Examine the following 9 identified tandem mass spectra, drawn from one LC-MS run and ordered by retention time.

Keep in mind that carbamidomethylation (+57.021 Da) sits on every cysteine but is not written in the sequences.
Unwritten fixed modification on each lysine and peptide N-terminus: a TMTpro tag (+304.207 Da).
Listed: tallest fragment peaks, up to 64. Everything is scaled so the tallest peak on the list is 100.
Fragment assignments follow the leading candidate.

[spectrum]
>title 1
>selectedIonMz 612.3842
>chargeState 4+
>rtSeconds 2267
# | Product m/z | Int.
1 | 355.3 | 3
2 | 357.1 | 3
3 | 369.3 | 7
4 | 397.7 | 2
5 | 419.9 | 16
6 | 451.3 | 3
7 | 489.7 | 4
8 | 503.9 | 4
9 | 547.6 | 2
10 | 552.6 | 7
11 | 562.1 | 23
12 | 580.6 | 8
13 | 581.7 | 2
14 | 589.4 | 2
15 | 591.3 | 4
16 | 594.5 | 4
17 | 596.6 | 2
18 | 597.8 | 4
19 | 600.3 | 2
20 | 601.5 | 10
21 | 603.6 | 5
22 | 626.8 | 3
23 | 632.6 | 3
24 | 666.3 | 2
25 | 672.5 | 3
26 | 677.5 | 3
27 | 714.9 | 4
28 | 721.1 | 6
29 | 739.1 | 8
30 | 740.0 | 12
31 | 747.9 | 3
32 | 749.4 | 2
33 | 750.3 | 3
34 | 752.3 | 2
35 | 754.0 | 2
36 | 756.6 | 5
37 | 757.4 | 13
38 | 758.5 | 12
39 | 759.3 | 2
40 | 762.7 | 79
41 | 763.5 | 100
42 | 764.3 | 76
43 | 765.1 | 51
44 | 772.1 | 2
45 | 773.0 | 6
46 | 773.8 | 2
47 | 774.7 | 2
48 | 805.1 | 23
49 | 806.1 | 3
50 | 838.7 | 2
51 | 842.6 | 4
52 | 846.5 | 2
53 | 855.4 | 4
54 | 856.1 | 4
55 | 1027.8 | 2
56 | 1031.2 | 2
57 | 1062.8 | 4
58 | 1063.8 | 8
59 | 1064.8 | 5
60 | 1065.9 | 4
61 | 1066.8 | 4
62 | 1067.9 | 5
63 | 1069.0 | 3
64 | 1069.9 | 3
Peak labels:
y1 +K 451.3
y4 +PNT 763.5
y7^2 +TGK 677.5
y8^2 +S 721.1
y9^2 +A 756.6
y10^2 +P 805.1
b2^2 +KT 419.9
b8^2 842.6
b8^3 562.1
Top candidate: KTPASTGKPNTK, 99%
Species: Rattus norvegicus; Observed mass: 2445.508 Da

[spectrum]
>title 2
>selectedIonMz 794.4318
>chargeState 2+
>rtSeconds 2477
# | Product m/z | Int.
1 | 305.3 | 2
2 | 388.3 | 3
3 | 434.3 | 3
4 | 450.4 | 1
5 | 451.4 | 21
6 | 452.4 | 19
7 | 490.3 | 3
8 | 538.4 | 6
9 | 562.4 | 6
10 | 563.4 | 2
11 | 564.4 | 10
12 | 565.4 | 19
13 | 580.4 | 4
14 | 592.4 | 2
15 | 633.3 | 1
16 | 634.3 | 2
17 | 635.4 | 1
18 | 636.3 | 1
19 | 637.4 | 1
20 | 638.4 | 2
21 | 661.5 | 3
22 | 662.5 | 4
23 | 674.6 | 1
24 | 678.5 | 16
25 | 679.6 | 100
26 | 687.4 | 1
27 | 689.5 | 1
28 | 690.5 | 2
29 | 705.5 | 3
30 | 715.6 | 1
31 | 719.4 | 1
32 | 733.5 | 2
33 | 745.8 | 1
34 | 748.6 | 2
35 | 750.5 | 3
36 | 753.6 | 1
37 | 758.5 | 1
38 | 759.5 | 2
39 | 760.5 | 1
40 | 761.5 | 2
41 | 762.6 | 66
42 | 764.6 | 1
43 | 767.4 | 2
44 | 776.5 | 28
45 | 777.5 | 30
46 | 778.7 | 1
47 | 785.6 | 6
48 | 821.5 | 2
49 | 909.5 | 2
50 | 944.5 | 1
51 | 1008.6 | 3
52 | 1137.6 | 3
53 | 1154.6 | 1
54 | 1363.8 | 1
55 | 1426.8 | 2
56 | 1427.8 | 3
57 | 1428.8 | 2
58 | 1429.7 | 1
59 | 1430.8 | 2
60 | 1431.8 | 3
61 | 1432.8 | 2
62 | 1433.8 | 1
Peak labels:
y1 +K 451.4
y2 +E 580.4
y3 +V 679.6
y4 +A 750.5
b4 767.4
b6 +AA 909.5
b7 +V 1008.6
b8 +E 1137.6
y2-H2O 562.4
y3-H2O 661.5
y3-NH3 662.5
y4-NH3 733.5
precursor-H2O^2 785.6
Top candidate: EGM[Oxidation]EAAVEK, 99%
Species: Rattus norvegicus; Observed mass: 1586.849 Da

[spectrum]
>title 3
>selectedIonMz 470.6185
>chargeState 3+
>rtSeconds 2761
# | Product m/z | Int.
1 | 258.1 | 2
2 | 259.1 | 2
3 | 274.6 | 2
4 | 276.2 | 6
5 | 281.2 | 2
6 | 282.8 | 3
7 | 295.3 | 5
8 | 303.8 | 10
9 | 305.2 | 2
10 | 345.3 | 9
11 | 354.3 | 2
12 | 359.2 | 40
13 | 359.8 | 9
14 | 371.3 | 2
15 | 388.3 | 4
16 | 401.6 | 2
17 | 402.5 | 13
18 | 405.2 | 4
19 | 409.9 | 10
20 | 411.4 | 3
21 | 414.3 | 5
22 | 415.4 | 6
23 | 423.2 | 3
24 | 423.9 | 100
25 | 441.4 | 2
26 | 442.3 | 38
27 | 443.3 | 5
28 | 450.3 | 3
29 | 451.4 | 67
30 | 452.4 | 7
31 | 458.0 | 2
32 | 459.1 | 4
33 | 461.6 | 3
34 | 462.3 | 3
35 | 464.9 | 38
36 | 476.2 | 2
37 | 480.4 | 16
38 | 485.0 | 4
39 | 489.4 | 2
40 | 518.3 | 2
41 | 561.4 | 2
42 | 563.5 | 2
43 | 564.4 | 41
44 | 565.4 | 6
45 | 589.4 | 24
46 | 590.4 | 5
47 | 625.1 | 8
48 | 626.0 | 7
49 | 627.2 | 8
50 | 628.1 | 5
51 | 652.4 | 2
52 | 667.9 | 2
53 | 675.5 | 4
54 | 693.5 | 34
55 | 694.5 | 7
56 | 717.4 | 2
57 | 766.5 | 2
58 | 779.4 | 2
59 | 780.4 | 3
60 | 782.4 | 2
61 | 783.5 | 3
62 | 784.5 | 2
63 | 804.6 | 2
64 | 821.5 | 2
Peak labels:
y1 +K 451.4
y2 +L 564.4
y3 +E 693.5
y5 +GA 821.5
y5^2 411.4
b2 +FH 589.4
b4 +GA 717.4
b4^2 359.2
b5^2 +E 423.9
b6^2 +L 480.4
y3-H2O 675.5
y5-H2O^2 402.5
precursor-H2O^3 464.9
y2+i 565.4
b2+i 590.4
y3+i 694.5
Top candidate: FHGAELK, 98%
Species: Rattus norvegicus; Observed mass: 1408.834 Da

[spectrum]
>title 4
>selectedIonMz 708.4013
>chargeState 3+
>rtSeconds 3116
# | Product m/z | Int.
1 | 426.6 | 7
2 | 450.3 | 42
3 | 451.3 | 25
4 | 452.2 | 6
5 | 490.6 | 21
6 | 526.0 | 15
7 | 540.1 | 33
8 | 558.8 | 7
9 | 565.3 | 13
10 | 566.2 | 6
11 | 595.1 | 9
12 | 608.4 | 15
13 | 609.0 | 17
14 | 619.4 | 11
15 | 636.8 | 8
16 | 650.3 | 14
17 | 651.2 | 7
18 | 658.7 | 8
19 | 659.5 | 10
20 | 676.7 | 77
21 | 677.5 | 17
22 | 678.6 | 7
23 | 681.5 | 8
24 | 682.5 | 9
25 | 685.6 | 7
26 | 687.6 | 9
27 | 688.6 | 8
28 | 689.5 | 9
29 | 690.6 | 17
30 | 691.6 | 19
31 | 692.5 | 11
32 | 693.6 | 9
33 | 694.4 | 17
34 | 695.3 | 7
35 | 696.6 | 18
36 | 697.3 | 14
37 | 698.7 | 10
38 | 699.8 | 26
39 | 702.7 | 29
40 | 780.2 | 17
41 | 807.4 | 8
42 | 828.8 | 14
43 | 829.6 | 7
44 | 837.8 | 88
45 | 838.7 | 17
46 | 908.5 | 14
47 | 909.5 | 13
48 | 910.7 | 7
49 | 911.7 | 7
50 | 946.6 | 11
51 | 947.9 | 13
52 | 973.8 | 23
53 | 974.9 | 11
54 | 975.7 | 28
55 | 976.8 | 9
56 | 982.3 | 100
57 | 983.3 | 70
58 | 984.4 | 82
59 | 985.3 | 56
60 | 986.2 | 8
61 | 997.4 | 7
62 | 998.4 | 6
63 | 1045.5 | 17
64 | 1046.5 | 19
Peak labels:
y3 +FQR 450.3
y4 +D 565.3
y5 +E 694.4
y6 +L 807.4
y7 +T 908.5
y8 +H 1045.5
y10^2 +QV 636.8
b2^2 +KN 426.6
b3^2 +Q 490.6
b4^2 +V 540.1
b8^2 780.2
b9^2 +D 837.8
precursor-H2O^3 702.7
y4+i 566.2
y5+i 695.3
Top candidate: KNQVHTLEDFQR, 99%
Species: Rattus norvegicus; Observed mass: 2122.182 Da

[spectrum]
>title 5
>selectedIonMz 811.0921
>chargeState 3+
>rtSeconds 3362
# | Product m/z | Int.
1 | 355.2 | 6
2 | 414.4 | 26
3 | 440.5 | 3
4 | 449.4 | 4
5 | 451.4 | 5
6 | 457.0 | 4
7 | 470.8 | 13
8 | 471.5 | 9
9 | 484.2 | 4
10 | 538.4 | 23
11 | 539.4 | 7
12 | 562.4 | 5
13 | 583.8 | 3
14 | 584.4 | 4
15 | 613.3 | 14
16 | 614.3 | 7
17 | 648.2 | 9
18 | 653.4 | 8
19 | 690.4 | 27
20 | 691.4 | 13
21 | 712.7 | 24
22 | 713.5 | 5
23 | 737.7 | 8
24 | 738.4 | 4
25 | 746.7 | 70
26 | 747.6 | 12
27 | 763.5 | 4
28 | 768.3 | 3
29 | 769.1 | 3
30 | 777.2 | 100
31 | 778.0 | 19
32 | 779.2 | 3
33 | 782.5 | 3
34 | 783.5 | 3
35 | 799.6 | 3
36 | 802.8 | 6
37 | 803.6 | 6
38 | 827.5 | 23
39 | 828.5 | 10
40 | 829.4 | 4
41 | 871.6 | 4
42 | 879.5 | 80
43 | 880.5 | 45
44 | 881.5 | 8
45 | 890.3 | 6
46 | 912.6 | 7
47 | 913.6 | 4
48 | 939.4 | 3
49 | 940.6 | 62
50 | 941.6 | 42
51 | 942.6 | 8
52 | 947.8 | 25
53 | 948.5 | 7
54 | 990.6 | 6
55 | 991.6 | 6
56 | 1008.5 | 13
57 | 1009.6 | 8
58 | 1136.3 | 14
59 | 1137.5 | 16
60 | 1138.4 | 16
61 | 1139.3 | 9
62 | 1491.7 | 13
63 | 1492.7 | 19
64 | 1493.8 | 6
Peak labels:
y1 +K 451.4
y2 +S 538.4
y3 +D 653.4
y4 +E 782.5
y5 +P 879.5
y6 +E 1008.5
y7 +E 1137.5
y10 +PEQ 1491.7
y10^2 746.7
y12^2 +HL 871.6
b2 +GS 449.4
b3 +I 562.4
b4 +Q 690.4
b5 +H 827.5
b5^2 414.4
b6 +L 940.6
b6^2 470.8
b8^2 +PE 583.8
b9^2 +Q 648.2
b10^2 +E 712.7
b11^2 +E 777.2
b14^2 +PED 947.8
y6-H2O 990.6
a6 912.6
y2+i 539.4
b4+i 691.4
b5+i 828.5
y5+i 880.5
b6+i 941.6
y6+i 1009.6
Top candidate: GSIQHLPEQEEPEDSK, 99%
Species: Rattus norvegicus; Observed mass: 2430.254 Da

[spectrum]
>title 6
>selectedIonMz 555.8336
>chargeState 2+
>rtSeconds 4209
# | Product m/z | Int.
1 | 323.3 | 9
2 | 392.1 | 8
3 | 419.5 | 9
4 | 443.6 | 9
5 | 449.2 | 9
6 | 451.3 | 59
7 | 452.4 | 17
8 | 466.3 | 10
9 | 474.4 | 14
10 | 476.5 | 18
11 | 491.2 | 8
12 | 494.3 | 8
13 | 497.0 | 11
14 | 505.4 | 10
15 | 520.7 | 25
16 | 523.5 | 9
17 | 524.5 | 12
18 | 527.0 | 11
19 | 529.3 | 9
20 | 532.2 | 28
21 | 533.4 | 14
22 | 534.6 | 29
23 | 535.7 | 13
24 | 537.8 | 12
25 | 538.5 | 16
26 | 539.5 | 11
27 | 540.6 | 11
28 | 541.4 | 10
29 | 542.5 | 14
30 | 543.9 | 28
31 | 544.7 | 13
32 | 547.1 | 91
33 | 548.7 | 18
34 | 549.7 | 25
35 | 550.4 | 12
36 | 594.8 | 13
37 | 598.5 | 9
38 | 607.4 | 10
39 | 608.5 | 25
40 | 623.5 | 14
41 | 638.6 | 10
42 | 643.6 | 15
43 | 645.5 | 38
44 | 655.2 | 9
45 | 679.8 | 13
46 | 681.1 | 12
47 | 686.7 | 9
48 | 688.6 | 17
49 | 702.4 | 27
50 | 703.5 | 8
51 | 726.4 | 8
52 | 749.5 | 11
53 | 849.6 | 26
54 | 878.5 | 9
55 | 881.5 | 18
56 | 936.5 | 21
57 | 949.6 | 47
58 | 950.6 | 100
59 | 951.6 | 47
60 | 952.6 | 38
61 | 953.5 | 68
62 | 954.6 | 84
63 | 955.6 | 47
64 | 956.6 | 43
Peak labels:
y4 466.3
y7 +GLI 749.5
b3 +GGL 532.2
b4 +I 645.5
b5 +G 702.4
b6 +F 849.6
b7 +S 936.5
precursor-H2O^2 547.1
b5+i 703.5
Top candidate: GGLIGFSR, 90%
Species: Rattus norvegicus; Observed mass: 1109.653 Da

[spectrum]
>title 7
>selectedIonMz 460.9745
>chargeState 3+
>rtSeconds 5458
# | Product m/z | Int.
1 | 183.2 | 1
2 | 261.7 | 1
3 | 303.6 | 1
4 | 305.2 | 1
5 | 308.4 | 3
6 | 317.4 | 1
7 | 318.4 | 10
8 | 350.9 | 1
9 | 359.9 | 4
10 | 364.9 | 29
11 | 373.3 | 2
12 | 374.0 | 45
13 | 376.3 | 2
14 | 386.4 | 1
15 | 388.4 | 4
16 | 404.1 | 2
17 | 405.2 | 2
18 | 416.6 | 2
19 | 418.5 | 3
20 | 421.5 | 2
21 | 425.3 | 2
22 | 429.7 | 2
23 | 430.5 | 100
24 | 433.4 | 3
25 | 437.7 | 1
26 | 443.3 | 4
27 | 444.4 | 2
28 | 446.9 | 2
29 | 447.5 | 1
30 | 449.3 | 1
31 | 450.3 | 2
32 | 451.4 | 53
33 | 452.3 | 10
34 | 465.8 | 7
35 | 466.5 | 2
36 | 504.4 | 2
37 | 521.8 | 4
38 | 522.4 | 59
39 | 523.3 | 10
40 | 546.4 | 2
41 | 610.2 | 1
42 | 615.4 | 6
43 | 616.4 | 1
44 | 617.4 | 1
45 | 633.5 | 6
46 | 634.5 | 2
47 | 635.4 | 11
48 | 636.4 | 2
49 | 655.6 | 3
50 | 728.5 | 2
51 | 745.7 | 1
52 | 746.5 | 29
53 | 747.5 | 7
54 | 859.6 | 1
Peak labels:
y1 +K 451.4
y2 +A 522.4
y3 +L 635.4
y3^2 318.4
b3 +LQS 633.5
b4 +L 746.5
b4^2 374.0
b5^2 +L 430.5
b6^2 +A 465.8
y1-H2O 433.4
b3-H2O 615.4
b4-H2O 728.5
b4-H2O^2 364.9
b5-H2O^2 421.5
y1+i 452.3
y2+i 523.3
b3-H2O+i 616.4
b3+i 634.5
y3+i 636.4
b4+i 747.5
Top candidate: LQSLLAK, 99%
Species: Rattus norvegicus; Observed mass: 1379.902 Da

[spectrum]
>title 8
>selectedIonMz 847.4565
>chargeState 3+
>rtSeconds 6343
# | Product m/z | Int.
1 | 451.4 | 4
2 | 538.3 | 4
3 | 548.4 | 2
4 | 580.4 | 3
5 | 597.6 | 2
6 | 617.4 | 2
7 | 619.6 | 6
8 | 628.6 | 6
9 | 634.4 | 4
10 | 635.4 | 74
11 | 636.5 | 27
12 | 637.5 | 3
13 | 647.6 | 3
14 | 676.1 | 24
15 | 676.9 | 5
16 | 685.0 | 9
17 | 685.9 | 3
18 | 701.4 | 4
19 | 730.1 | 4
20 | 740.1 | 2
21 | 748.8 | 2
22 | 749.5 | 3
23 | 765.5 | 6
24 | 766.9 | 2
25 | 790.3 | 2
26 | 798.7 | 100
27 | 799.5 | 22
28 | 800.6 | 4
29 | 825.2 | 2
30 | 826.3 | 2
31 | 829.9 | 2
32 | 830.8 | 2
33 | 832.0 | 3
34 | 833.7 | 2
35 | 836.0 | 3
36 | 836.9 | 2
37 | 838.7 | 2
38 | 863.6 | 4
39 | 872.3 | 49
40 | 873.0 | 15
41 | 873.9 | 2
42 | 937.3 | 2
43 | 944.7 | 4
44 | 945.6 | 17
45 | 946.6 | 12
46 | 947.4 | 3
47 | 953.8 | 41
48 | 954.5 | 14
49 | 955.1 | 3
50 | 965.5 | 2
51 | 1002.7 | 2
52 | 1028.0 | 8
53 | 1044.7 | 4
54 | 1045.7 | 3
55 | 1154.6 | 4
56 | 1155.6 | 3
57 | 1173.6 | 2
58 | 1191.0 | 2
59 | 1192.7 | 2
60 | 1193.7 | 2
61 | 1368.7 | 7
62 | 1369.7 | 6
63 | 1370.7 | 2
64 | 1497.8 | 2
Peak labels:
y1 +K 451.4
y2 +S 538.3
y3 +P 635.4
y5 +FY 945.6
y6 +V 1044.7
b6 863.6
b8 +YQ 1154.6
b9^2 +T 628.6
b10 +I 1368.7
b12^2 +QV 798.7
b13^2 +F 872.3
b14^2 +Y 953.8
y8-H2O^2 634.4
b10-H2O^2 676.1
b14-H2O^2 944.7
b10^2 or y9-H2O^2 685.0
y3+i 636.5
y5+i 946.6
b8+i 1155.6
b10+i 1369.7
Top candidate: GIDASDYQTIQVFYPSK, 99%
Species: Rattus norvegicus; Observed mass: 2539.348 Da

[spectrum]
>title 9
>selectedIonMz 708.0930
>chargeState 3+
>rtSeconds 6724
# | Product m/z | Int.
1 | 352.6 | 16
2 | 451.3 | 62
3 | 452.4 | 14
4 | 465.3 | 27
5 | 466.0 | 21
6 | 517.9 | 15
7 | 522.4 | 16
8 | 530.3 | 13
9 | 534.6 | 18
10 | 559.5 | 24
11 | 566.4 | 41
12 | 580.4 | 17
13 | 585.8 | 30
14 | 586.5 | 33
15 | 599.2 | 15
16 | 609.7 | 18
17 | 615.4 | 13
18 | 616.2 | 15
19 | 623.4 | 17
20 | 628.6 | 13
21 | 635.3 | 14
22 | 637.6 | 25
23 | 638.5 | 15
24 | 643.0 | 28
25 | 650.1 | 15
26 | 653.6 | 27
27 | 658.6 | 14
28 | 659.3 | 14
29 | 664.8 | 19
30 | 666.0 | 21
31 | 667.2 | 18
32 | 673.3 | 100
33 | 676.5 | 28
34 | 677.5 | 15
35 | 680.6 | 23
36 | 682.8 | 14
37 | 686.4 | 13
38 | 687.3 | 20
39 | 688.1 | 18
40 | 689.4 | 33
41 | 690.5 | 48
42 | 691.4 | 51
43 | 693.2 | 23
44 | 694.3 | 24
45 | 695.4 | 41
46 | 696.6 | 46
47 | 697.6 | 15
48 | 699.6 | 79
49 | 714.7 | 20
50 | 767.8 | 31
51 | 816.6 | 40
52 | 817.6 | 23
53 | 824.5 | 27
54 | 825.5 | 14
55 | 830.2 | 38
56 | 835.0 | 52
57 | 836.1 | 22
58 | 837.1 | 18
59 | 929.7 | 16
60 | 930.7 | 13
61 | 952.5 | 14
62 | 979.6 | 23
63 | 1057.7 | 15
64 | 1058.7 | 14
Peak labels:
y1 +K 451.3
y2 +D 566.4
y3 +E 695.4
y4 +E 824.5
y5 +Q 952.5
b5 816.6
b6 +L 929.7
b6^2 465.3
b7 +Q 1057.7
b8^2 +L 585.8
b9^2 +Q 650.1
b10^2 +E 714.7
y1+i 452.4
b5+i 817.6
y4+i 825.5
Top candidate: ITIAILQLQEEDK, 90%
Species: Rattus norvegicus; Observed mass: 2121.257 Da

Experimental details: The sample was taken from Rattus norvegicus. Sample details: material: neurointermediate lobe of pituitary; strain: Sprague Dawley; fraction: 10. Protein digestion was performed with trypsin. MS2 spectra: CID, acquired on Orbitrap Fusion Lumos. Fragment tolerance: 0.5 m/z.